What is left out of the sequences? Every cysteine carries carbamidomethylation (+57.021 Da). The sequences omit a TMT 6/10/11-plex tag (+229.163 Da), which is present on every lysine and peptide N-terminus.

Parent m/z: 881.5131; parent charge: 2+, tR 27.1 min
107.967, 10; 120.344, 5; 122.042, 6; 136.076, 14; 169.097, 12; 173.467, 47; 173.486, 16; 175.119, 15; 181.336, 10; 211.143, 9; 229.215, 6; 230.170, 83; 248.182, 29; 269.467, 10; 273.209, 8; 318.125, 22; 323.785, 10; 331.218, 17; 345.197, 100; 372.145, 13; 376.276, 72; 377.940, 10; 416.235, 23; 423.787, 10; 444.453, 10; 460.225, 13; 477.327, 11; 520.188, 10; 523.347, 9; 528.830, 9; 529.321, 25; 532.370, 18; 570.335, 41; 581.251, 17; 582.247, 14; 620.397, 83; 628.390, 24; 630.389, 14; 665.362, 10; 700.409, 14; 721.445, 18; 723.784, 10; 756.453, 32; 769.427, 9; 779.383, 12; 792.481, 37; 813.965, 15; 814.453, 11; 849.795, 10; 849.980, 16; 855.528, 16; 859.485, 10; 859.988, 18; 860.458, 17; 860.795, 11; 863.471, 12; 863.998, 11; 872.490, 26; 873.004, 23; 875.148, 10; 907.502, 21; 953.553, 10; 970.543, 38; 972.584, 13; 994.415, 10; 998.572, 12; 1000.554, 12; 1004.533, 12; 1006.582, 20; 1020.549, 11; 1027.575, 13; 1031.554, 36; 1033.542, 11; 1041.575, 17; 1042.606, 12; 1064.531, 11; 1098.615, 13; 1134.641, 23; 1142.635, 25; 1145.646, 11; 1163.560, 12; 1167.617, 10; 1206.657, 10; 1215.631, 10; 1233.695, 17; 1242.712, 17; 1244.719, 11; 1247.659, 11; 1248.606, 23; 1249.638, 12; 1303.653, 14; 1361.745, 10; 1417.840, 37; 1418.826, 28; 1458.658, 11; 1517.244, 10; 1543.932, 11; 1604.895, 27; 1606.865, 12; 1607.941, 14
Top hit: N[+0.9840]AIVQVDATPFK
Match confidence: very high
Monoisotopic mass: 1761.0078 Da
Explained intensity: 41%
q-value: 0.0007
Measured neutral mass: 1761.012 Da
Stretches of unproven order: none
Peak assignments: y1 at 376.276, y2 at 523.347, y3 at 620.397, y4 at 721.445, y5 at 792.481, y6 at 907.502, y7 at 1006.582, y8 at 1134.641, y9 at 1233.695, y11 at 1417.840, b1 at 345.197, b2 at 416.235, b3 at 529.321, b4 at 628.390, b5 at 756.453, b6 at 855.528, b7 at 970.543, b8 at 1041.575, b9 at 1142.635, y11-H2O++ at 700.409, p-NH3++ at 873.004, intact tag at 230.170

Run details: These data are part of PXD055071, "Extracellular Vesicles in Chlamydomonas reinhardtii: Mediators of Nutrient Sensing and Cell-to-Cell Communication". Origin (species): Chlamydomonas reinhardtii. Recorded for this sample: material: extracellular vesicles from culture medium. enzyme=trypsin. Fragmentation was carried out by HCD, with Orbitrap Fusion as the instrument.